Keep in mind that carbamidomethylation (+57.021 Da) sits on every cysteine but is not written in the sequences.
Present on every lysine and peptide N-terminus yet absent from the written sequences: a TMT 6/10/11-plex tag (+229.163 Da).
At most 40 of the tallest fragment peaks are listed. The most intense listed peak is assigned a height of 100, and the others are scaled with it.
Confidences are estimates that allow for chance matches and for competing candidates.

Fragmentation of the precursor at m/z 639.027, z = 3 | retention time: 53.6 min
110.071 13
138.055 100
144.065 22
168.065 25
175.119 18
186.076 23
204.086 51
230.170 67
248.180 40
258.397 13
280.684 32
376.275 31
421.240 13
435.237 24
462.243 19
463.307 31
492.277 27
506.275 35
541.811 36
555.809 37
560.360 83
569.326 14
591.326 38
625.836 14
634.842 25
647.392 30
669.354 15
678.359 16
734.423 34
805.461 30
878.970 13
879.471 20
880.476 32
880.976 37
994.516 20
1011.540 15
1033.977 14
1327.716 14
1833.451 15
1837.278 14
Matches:
#1 AERPGEAAVASSPSK	0.99
Elemental formula: C76[13C]8H141N21[15N]2O27; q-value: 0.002; Source protein: Myristoylated alanine-rich C-kinase substrate (Marcks, P26645); Residues: 16-30; Taxon: Mus musculus; Precursor neutral mass: 1914.059 Da
Fragment assignments:
  230.17 tag ion
  280.68 y3++
  376.28 y1
  435.24 b6++
  462.24 b7-NH3++
  463.31 y2
  506.28 b8++
  555.81 b9++
  560.36 y3
  569.33 b3-NH3
  591.33 b10++
  625.84 b11-H2O++
  634.84 b11++
  647.39 y4
  669.35 b12-H2O++
  678.36 b12++
  734.42 y5
  805.46 y6
  994.52 b8-NH3
  1011.54 b8

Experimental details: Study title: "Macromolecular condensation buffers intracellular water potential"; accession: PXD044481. This sample is of Mus musculus origin. Conditions of this sample: material: primary lung fibroblasts; tmt channels: control, hypoosmotic, hyperosmotic, low temperature, high temperature (duplicates) mixed in one run. Proteolysis: trypsin. Data were collected with HCD fragmentation on Q Exactive.